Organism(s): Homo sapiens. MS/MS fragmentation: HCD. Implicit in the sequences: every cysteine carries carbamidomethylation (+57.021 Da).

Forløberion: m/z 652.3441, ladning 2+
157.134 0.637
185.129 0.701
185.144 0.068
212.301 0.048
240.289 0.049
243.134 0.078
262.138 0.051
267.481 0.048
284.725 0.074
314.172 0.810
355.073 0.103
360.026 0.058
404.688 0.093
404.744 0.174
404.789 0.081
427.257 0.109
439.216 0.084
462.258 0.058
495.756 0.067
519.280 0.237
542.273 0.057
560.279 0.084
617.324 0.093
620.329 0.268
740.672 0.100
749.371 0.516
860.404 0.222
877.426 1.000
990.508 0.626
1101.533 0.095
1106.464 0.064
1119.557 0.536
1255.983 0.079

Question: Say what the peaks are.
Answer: 262.138 is y2; 462.258 is y4; 519.280 is y5; 620.329 is y6; 749.371 is y7; 877.426 is y8; 439.216 is y8++; 990.508 is y9; 495.756 is y9++; 1119.557 is y10; 560.279 is y10++; 185.129 is b2; 314.172 is b3; 427.257 is b4; 860.404 is y8-NH3; 1101.533 is y10-H2O; 157.134 is a2; 243.134 is internal-LE

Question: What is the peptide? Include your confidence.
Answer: ALEIQETGSLDK
Conf.: very high, 99%
Not ruled out: none

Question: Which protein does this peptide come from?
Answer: Cytochrome P450 4B1 (CYP4B1, P13584), residues 58 to 69.

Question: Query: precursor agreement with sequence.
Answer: Since the calculated m/z is 652.3406, the error works out to +5.3 ppm.

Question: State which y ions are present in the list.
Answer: y2, y4, y5, y6, y7, y8, y9 and y10.

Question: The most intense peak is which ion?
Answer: m/z 877.426 = y8; the last 8 residues (QETGSLDK), charge 1+.